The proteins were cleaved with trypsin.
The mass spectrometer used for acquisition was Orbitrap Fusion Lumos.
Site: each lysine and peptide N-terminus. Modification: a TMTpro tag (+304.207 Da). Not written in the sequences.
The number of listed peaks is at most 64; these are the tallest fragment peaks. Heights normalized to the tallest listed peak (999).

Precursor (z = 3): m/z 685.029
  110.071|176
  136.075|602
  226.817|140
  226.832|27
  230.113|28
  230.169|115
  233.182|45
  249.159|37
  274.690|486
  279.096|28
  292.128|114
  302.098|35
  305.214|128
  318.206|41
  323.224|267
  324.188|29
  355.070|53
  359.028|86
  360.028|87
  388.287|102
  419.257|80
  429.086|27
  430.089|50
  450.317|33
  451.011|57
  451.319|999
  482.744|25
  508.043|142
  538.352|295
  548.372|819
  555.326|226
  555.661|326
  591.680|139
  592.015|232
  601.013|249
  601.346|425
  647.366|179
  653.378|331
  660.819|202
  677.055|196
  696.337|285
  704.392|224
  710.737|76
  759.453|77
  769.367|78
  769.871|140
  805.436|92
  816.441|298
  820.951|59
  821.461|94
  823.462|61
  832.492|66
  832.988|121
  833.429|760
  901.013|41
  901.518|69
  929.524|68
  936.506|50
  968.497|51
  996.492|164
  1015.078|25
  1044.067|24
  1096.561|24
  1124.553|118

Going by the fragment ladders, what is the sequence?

Precursor at m/z 685.029 and 3+, hence neutral mass 2052.065 Da.

The y ions, taken from the C-terminus, build up from water plus a proton (19.018):
y1 451.319: +432.301 = K(+304.21)
y2 538.352: +87.033 = S
y3 653.378: +115.026 = D
y4 816.441: +163.063 = Y
y5 929.524: +113.083 = L/I
Last y -> MH+ (whole peptide): 1123.55 = an open gap

b ladder as read from the N-terminus, with a proton (1.007) as the base:
b1 419.257: +418.250 = N with the terminal +304.21
b3 647.366: +228.109 = a gap (could be D + L/I, or E + V, or M + P, in either order)
b4 704.392: +57.026 = G
b5 833.429: +129.037 = E
b6 996.492: +163.063 = Y
b7 1124.553: +128.061 = Q

The steps fix N[228.109 Da]GEYQLYDSK, where a mass stands for residues that they leave open. Mass does not tell L from I, so L stands for either.

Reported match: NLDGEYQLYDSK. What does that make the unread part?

228.109 = LD (calculated 228.111)
Whole peptide: calculated 2052.066 Da, measured 2052.065.

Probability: 99%
Fragment matches: 136.075 = immonium Y | 302.098 = int. DGE | 305.214 = cleaved tag | 419.257 = b1 | 451.319 = y1 | 538.352 = y2 | 647.366 = b3 | 653.378 = y3 | 704.392 = b4 | 805.436 = a5 | 816.441 = y4 | 833.429 = b5 | 929.524 = y5 | 968.497 = a6 | 996.492 = b6 | 1096.561 = a7 | 1124.553 = b7